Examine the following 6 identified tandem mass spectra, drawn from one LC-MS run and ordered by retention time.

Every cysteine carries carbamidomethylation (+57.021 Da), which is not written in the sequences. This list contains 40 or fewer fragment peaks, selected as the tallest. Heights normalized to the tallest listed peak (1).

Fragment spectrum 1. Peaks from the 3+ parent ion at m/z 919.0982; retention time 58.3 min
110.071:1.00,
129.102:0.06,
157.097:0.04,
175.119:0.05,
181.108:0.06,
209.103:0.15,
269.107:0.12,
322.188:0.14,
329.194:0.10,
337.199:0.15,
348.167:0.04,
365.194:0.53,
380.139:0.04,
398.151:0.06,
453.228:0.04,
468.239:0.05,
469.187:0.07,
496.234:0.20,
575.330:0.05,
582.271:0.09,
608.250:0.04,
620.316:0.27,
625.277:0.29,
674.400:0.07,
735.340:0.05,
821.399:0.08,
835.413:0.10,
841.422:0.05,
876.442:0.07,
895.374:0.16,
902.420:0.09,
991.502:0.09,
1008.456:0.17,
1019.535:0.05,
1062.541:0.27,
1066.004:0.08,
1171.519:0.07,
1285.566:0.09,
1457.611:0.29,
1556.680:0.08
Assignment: [+43.0058]-LAHMEPVVAAHVGDNYLCDYQGPR (almost certain)
Elemental formula: C119H179N35O37S2 | Protein: Haloacid dehalogenase-like hydrolase domain-containing protein 3 (HDHD3, Q9BSH5) | Species: Homo sapiens | Precursor neutral mass: 2754.273 Da
Peak annotations:
110.071 → imm(H)
365.194 → b3
1457.611 → y12
625.277 → b5
620.316 → y5
1062.541 → b10
496.234 → b4
1008.456 → y8
895.374 → y7
337.199 → a3
209.103 → internal AH
269.107 → internal HM
329.194 → y3
1285.566 → y10
991.502 → b9
821.399 → b7
1556.680 → y13
1066.004 → y19++
1171.519 → y9
469.187 → internal AHME
181.108 → internal AH-CO
398.151 → internal HME
129.102 → a1
575.330 → internal PVVAAH
735.340 → y6
468.239 → a4
175.119 → y1
157.097 → b1
380.139 → internal HME-H2O

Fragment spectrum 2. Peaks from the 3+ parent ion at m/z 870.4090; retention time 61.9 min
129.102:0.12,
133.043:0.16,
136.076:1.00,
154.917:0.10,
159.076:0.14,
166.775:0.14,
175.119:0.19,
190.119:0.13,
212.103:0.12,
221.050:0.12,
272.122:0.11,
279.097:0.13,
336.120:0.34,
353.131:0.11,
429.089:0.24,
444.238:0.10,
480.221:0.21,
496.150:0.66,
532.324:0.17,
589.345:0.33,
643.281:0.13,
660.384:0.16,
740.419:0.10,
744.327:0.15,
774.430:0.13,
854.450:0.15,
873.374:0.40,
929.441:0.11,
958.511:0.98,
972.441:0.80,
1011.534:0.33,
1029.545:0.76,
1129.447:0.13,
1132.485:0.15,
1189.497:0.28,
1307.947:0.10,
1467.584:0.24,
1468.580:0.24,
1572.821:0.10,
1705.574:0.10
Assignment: [+43.0058]-EGLHYTEVCGYDIASPNAGPLFR (almost certain)
Elemental formula: C115H169N31O37S | Protein: Tripeptidyl-peptidase 2 (TPP2, P29144) | Species: Homo sapiens | Precursor neutral mass: 2608.205 Da
Peak annotations:
136.076 → imm(Y)
958.511 → y9
972.441 → b8
1029.545 → y10
496.150 → internal CGYD
873.374 → b7
336.120 → internal GYD
1011.534 → y10-H2O
589.345 → y5
1189.497 → b10
1468.580 → b12 13C
1467.584 → b12
480.221 → b4
175.119 → y1
532.324 → y4
133.043 → imm(C(cam))
660.384 → y6
744.327 → b6
854.450 → y8-NH3
159.076 → internal AS
774.430 → y7
643.281 → b5
279.097 → internal YD
212.103 → internal PN

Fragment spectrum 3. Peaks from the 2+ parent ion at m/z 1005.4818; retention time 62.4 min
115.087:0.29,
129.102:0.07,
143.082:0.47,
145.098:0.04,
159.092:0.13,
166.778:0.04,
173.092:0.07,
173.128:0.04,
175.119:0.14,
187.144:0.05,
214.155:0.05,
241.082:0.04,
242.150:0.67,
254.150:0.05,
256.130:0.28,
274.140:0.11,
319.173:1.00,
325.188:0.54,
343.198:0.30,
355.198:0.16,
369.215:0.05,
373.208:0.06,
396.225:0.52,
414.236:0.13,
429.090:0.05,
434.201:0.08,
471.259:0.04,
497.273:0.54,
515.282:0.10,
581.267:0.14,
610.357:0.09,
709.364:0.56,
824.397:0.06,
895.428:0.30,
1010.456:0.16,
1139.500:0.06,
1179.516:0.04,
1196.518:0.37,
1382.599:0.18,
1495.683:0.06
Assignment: [+43.0058]-VVTATLWGEDADKFDGSR (almost certain)
Elemental formula: C87H132N24O31 | Protein: Replication protein A 70 kDa DNA-binding subunit (RPA1, P27694) | Species: Homo sapiens | Precursor neutral mass: 2008.949 Da
Peak annotations:
319.173 → y3
242.150 → b2
709.364 → y6
325.188 → b3-H2O
497.273 → b5-H2O
396.225 → b4-H2O
143.082 → b1
1196.518 → y11
343.198 → b3
895.428 → y8
115.087 → a1
256.130 → internal TAT-H2O
1382.599 → y12
1010.456 → y9
175.119 → y1
581.267 → y5
159.092 → imm(W)
414.236 → b4
274.140 → internal TAT
515.282 → b5
610.357 → b6-H2O
434.201 → y4
173.092 → internal TA
824.397 → y7
1139.500 → y10
1495.683 → y13
373.208 → internal VTAT
214.155 → a2
145.098 → internal TA-CO

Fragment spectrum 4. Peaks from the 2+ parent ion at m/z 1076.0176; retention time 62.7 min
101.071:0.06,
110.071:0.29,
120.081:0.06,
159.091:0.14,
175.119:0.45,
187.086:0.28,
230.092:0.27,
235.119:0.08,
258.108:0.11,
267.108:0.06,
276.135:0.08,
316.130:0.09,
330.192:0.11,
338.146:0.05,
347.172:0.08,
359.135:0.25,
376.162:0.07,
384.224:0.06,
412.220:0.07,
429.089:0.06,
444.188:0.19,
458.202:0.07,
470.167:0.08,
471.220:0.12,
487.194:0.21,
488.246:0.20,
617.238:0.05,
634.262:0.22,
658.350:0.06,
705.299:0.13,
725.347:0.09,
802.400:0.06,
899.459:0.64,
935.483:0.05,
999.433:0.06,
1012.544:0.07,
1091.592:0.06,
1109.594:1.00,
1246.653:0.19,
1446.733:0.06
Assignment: [+43.0058]-WEQFAAEHPLPGSGLPTDR (almost certain)
Elemental formula: C96H139N27O30 | Protein: Serine/threonine-protein kinase D2 (PRKD2, Q9BZL6) | Species: Homo sapiens | Precursor neutral mass: 2150.021 Da
Peak annotations:
1109.594 → y11
899.459 → y9
175.119 → y1
110.071 → imm(H)
230.092 → b1
359.135 → b2
634.262 → b4
487.194 → b3
488.246 → y4
1246.653 → y12
159.091 → imm(W)
705.299 → b5
471.220 → y4-NH3
258.108 → internal EQ
470.167 → b3-NH3
347.172 → internal QFA
235.119 → internal HP
276.135 → internal QF
412.220 → internal PGSGL
1012.544 → y10
802.400 → y8
120.081 → imm(F)
267.108 → internal EH
101.071 → imm(Q)
658.350 → y6
1446.733 → y14
1091.592 → y11-H2O
617.238 → b4-NH3
338.146 → internal AEH

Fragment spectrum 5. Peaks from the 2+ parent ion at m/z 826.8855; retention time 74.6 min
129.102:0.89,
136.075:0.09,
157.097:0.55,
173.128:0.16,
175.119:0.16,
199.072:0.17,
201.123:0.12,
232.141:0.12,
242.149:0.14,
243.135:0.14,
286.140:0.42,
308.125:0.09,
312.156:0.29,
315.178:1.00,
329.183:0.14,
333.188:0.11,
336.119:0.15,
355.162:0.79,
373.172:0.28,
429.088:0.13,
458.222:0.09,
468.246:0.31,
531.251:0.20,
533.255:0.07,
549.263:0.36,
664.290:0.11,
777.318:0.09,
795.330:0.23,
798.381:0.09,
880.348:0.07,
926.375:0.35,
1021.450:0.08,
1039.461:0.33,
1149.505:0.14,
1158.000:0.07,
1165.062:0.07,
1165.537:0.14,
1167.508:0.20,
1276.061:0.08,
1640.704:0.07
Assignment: [+43.0058]-IESIQLMMDSETGR (almost certain)
Elemental formula: C66H113N19O26S2 | Protein: RNA-binding protein 39 (RBM39, Q14498) | Species: Homo sapiens | Precursor neutral mass: 1651.756 Da
Peak annotations:
315.178 → y3-H2O
129.102 → a1
355.162 → b3-H2O
157.097 → b1
286.140 → b2
549.263 → y5
926.375 → y8
1039.461 → y9
468.246 → b4-H2O
373.172 → b3
795.330 → y7
1167.508 → y10
531.251 → y5-H2O
173.128 → internal SI-CO
175.119 → y1
329.183 → internal SIQ
242.149 → internal IQ
1149.505 → y10-H2O
201.123 → internal SI
232.141 → y2
333.188 → y3
664.290 → y6
458.222 → internal ESIQ
777.318 → y7-H2O
1021.450 → y9-H2O

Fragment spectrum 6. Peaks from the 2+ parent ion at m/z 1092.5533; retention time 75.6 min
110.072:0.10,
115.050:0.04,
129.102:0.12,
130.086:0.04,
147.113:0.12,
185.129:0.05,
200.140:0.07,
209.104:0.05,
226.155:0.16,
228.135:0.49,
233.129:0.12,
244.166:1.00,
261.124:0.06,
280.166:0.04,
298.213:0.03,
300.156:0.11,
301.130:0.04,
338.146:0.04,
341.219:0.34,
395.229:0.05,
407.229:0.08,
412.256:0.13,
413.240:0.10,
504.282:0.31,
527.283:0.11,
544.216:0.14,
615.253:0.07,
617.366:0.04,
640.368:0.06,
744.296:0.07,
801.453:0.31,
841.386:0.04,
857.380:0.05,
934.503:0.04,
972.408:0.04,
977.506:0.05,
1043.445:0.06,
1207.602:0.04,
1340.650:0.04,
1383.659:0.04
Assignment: [+43.0058]-ALLADIEAHYQDPSLPYPK (almost certain)
Elemental formula: C100H150N24O31 | Protein: WASH complex subunit 5 (WASHC5, Q12768) | Species: Homo sapiens | Precursor neutral mass: 2183.092 Da
Peak annotations:
244.166 → y2
228.135 → b2
341.219 → b3
504.282 → y4
801.453 → y7
226.155 → y2-H2O
544.216 → internal HYQD
412.256 → b4
233.129 → internal PY-CO
147.113 → y1
129.102 → y1-H2O
300.156 → internal LAD
527.283 → b5
110.072 → imm(H)
413.240 → internal LLAD
407.229 → y3
200.140 → a2
261.124 → internal PY
640.368 → b6
977.506 → b9
185.129 → internal LA
209.104 → internal AH
395.229 → internal PSLP
130.086 → y1-NH3
301.130 → internal HY
338.146 → internal EAH
617.366 → y5
1383.659 → b12
115.050 → b1
1207.602 → y10
298.213 → internal LLA

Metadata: The sample was sourced from Homo sapiens. Conditions of this sample: clinical group: histologically normal; time: adult; material: CD4+ T cells; extract: basic reversed-phase peptide fractionation; method: basic reversed-phase fractionation, LTQ Orbitrap Velos; fraction: 12. The protein sample was treated with trypsin for digestion. Spectra were acquired by HCD fragmentation.